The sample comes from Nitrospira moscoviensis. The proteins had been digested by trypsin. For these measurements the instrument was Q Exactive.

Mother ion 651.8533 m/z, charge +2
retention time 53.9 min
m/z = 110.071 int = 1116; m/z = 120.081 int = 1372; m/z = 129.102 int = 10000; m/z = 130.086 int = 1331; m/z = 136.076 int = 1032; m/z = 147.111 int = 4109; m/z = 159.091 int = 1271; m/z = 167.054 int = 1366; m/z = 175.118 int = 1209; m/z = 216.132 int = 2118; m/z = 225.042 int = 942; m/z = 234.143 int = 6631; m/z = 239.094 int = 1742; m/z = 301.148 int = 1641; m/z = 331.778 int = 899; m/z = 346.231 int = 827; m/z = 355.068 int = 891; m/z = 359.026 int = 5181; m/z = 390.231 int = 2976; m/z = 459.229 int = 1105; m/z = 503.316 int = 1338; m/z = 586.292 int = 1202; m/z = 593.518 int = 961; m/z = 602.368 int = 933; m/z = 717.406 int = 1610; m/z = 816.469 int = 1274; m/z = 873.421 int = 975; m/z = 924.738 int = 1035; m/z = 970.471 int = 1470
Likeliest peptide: KGDWVDVIGVSK [99%]
Monoisotopic mass: 1301.6980 Da
Mass error: -4.5 ppm
Intensity explained: 61%
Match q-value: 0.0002
Precursor neutral mass: 1301.692 Da
Peak labels:
129.102	y(1)-18
130.086	y(1)-17
147.111	y(1)
159.091	imm. W
216.132	y(2)-18
234.143	y(2)
301.148	b(3)
390.231	y(4)
503.316	y(5)
586.292	b(5)
717.406	y(7)
816.469	y(8)